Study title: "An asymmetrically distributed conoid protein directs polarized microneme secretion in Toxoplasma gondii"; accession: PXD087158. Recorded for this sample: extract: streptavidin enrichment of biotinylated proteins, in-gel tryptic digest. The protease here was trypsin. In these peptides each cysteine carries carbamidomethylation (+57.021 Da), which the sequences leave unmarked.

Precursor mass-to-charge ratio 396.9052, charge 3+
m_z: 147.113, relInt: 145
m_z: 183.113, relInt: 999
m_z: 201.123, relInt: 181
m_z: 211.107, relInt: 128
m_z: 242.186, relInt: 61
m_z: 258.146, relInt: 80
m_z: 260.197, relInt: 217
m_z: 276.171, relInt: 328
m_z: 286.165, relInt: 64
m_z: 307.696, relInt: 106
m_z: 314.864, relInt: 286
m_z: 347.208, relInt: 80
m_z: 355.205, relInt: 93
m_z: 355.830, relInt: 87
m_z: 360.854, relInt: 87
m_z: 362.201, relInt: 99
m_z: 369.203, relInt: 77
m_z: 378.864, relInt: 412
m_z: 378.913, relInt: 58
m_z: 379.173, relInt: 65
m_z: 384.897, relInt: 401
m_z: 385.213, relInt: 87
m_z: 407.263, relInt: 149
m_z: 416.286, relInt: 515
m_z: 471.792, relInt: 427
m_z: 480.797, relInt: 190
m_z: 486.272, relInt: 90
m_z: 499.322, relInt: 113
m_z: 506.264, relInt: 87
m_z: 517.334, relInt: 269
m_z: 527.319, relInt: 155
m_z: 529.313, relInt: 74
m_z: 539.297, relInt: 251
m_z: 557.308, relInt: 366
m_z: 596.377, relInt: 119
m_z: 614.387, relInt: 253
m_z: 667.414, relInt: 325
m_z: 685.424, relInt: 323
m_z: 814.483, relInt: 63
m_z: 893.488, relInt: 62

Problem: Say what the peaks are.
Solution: {"147.113": "y1", "260.197": "y2", "416.286": "y4", "517.334": "y5", "614.387": "y6", "307.696": "y6(2+)", "685.424": "y7", "407.263": "y8(2+)", "480.797": "y9(2+)", "242.186": "y2-H2O", "499.322": "y5-H2O", "596.377": "y6-H2O", "667.414": "y7-H2O", "471.792": "y9-H2O(2+)", "211.107": "b2-H2O", "486.272": "b4-H2O", "557.308": "b5-H2O", "201.123": "a2", "258.146": "int(TGV)", "276.171": "int(FK)", "347.208": "int(FKA)"}

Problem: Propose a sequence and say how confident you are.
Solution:
* EVFKAPTGVLK - 99%

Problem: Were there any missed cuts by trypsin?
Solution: 1 missed, following K4.

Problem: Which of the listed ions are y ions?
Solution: y1, y2, y4, y5, y6, y7, y8 and y9.

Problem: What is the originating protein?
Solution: Transmembrane protein (TGME49_308970, A0A125YT37), residues 106 to 116.

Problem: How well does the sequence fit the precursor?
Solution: The theoretical value, m/z 396.9044, yields a relative error of +2.0 ppm.